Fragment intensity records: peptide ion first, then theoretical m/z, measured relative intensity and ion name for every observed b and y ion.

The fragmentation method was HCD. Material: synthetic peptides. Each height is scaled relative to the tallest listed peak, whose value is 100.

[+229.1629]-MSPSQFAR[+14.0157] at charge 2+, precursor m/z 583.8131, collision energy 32
mz[189.135]=100 y1+
mz[260.172]=7 y2+
mz[361.211]=63 b1+
mz[407.240]=4 y3+
mz[448.243]=49 b2+
mz[535.299]=5 y4+
mz[622.331]=4 y5+
mz[632.328]=16 b4+
mz[719.383]=49 y6+
mz[760.386]=66 b5+
mz[806.416]=68 y7+
mz[907.455]=37 b6+
mz[978.492]=47 b7+

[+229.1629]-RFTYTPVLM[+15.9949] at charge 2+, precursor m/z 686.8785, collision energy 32
mz[166.053]=47 y1+
mz[279.137]=51 y2+
mz[386.271]=4 b1+
mz[399.229]=2 b4++
mz[449.753]=14 b5++
mz[475.258]=18 y4+
mz[498.279]=24 b6++
mz[547.813]=100 b7++
mz[576.306]=2 y5+
mz[604.355]=56 b8++
mz[634.387]=3 b3+
mz[797.451]=7 b4+
mz[898.498]=31 b5+
mz[995.551]=4 b6+
mz[1094.620]=56 b7+
mz[1207.704]=14 b8+

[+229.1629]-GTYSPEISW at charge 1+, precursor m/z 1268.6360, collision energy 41
mz[205.097]=7 y1+
mz[287.192]=51 b1+
mz[292.129]=7 y2+
mz[388.239]=100 b2+
mz[551.303]=67 b3+
mz[638.335]=55 b4+
mz[735.387]=4 b5+
mz[864.430]=23 b6+

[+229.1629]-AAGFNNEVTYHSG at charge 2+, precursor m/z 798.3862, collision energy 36
mz[163.071]=3 y2+
mz[300.130]=100 y3+
mz[301.207]=38 b1+
mz[372.244]=26 b2+
mz[429.266]=34 b3+
mz[463.194]=10 y4+
mz[564.241]=9 y5+
mz[576.334]=40 b4+
mz[690.377]=42 b5+
mz[804.420]=30 b6+
mz[933.463]=60 b7+
mz[1032.531]=20 b8+
mz[1133.579]=16 b9+

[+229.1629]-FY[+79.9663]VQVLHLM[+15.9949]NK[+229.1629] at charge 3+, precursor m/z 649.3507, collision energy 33
mz[319.181]=2 y3++
mz[375.723]=8 y4++
mz[376.276]=15 y1+
mz[377.239]=5 b1+
mz[444.252]=81 y5++
mz[490.319]=38 y2+
mz[500.794]=24 y6++
mz[550.328]=5 y7++
mz[598.807]=100 b7++
mz[614.358]=2 y8++
mz[620.268]=6 b2+
mz[637.354]=51 y3+
mz[655.349]=34 b8++
mz[663.892]=1 y9++
mz[719.337]=14 b3+
mz[728.867]=9 b9++
mz[750.438]=38 y4+
mz[785.407]=2 y10++
mz[785.888]=4 b10++
mz[847.395]=33 b4+
mz[887.497]=16 y5+
mz[946.464]=41 b5+
mz[1000.581]=3 y6+
mz[1059.548]=49 b6+
mz[1196.607]=2 b7+

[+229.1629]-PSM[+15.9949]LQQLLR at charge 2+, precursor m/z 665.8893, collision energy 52
mz[175.119]=100 y1+
mz[288.203]=9 y2+
mz[327.223]=2 b1+
mz[401.287]=7 y3+
mz[414.255]=29 b2+
mz[529.346]=6 y4+
mz[561.290]=13 b3+
mz[657.404]=5 y5+
mz[674.374]=4 b4+
mz[770.488]=6 y6+
mz[802.433]=2 b5+

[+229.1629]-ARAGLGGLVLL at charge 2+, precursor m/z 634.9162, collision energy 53
mz[132.102]=15 y1+
mz[245.186]=20 y2+
mz[301.207]=39 b1+
mz[349.729]=3 b5++
mz[378.240]=36 b6++
mz[406.751]=98 b7++
mz[457.308]=26 b2+
mz[463.293]=15 b8++
mz[528.346]=3 b3+
mz[585.367]=10 b4+
mz[698.451]=7 b5+
mz[755.473]=28 b6+
mz[812.494]=100 b7+
mz[925.578]=21 b8+

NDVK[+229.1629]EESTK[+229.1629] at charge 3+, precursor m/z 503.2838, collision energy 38
mz[230.077]=52 b2+
mz[329.146]=19 b3+
mz[343.705]=4 b4++
mz[376.276]=49 y1+
mz[477.323]=39 y2+
mz[564.355]=100 y3+
mz[590.353]=84 y6++
mz[639.887]=29 y7++
mz[686.403]=6 b4+
mz[693.398]=30 y4+
mz[697.401]=4 y8++
mz[822.441]=20 y5+

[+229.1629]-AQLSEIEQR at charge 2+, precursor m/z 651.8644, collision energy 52
mz[175.119]=100 y1+
mz[301.207]=65 b1+
mz[303.178]=39 y2+
mz[429.266]=84 b2+
mz[432.220]=6 y3+
mz[542.350]=34 b3+
mz[545.304]=10 y4+
mz[629.382]=30 b4+
mz[674.347]=2 y5+
mz[758.425]=20 b5+
mz[761.379]=2 y6+
mz[871.509]=1 b6+
mz[874.463]=1 y7+

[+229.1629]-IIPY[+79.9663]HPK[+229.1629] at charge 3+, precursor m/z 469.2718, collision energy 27
mz[237.168]=15 y2++
mz[305.697]=6 y3++
mz[343.254]=4 b1+
mz[376.276]=7 y1+
mz[456.338]=17 b2+
mz[467.243]=81 b5++
mz[473.328]=100 y2+
mz[475.739]=13 y5++
mz[532.281]=5 y6++
mz[610.387]=1 y3+
mz[796.421]=10 b4+
mz[933.480]=3 b5+

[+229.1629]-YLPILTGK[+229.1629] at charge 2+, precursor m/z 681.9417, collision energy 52
mz[376.276]=13 y1+
mz[393.234]=100 b1+
mz[433.297]=15 y2+
mz[506.318]=22 b2+
mz[534.345]=17 y3+
mz[603.370]=3 b3+
mz[647.429]=8 y4+
mz[716.454]=1 b4+
mz[760.513]=1 y5+
mz[857.566]=2 y6+